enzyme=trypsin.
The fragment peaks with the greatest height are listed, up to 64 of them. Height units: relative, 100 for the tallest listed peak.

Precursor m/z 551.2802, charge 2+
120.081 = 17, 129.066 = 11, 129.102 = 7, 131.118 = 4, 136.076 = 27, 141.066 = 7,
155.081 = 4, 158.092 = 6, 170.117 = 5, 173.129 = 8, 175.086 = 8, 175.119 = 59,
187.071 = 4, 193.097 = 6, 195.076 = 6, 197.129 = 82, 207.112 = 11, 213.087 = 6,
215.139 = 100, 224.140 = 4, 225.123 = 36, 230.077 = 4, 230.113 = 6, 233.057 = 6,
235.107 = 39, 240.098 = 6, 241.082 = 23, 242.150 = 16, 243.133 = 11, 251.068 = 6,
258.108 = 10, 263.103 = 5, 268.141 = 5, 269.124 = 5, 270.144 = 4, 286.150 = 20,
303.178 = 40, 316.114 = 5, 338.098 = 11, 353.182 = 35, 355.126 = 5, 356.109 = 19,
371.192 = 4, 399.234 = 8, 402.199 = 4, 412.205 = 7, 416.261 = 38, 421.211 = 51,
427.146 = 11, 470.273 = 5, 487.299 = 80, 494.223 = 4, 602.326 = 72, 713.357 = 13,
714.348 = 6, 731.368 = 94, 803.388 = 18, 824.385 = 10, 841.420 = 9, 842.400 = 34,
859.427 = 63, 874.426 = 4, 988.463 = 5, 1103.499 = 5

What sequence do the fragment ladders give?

Since the precursor at m/z 551.2802 has charge 2+, its neutral mass is 1100.546 Da.

y series read C-terminus first; origin at water plus a proton (19.018):
y1 175.119: +156.101 = R
y2 303.178: +128.059 = Q
y3 416.261: +113.083 = L/I
y4 487.299: +71.038 = A
y5 602.326: +115.027 = D
y6 731.368: +129.042 = E
y7 859.427: +128.059 = Q
What is left from the last y ion to MH+: 242.13 = a gap, perhaps E + L/I, or K + N

The b ions, taken from the N-terminus, build up from a proton (1.007):
b2 243.133: +242.126 = a gap, perhaps E + L/I, or K + N
b3 371.192: +128.059 = Q

That gives <242.126>QEDALQR; these steps do not settle the rest. Leu and Ile weigh the same, so both are written L.

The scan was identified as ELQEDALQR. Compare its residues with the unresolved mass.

242.126: EL, 242.127 by calculation
The whole peptide comes to 1100.546 Da, against 1100.546 measured.

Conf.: 99%
Ion assignments: 175.12: y1, 303.18: y2, 416.26: y3, 487.30: y4, 602.33: y5, 731.37: y6, 859.43: y7, 243.13: b2, 371.19: b3, 158.09: y1-NH3, 286.15: y2-NH3, 399.23: y3-NH3, 470.27: y4-NH3, 713.36: y6-H2O, 714.35: y6-NH3, 841.42: y7-H2O, 842.40: y7-NH3, 421.21: y7-H2O²⁺, 225.12: b2-H2O, 353.18: b3-H2O, 215.14: a2, 187.07: int DA, 230.11: int QE-CO, 240.10: int QE-H2O, 242.15: int LQ, 258.11: int QE, 316.11: int EDA